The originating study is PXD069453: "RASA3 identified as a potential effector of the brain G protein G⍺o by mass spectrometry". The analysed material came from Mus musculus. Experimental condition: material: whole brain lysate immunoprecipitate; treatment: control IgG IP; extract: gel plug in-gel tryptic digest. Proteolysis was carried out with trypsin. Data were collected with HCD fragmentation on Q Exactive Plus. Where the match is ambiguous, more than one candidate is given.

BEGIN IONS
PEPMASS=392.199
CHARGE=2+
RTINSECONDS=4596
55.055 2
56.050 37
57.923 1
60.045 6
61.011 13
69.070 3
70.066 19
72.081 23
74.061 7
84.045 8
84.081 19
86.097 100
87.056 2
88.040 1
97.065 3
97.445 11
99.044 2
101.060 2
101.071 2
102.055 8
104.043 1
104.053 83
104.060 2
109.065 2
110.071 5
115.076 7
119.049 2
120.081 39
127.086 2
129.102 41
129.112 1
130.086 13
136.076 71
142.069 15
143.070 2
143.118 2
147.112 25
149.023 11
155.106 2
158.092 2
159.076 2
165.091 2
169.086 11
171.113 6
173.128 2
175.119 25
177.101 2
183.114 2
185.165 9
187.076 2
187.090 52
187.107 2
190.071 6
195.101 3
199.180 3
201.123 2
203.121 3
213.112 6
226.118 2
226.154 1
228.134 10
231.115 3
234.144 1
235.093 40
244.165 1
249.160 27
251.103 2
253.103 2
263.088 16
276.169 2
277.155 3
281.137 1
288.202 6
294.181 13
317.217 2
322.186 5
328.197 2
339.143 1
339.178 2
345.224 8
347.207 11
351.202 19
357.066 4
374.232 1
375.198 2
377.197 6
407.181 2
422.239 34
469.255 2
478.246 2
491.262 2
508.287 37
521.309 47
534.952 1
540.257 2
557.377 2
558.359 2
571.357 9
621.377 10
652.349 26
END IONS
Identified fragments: y1 +K (147.11); y2 +F (294.18); y3 +G (351.20); y4 +A (422.24); y5 +V (521.31); y6 +M (652.35); b2 +MM (263.09); y1-H2O (129.10); y1-NH3 (130.09); y2-H2O (276.17); y2-NH3 (277.16); a2 (235.09); VAG internal (228.13); imm V (72.08); imm K-NH3 (84.08); imm M (104.05); imm F (120.08)
Candidate peptides:
* MMVAGFK [99%]
Mods: none | Chemical formula: C35H58N8O8S2 | Share of listed intensity explained: 41% | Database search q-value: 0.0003 | Order not shown by the fragments: none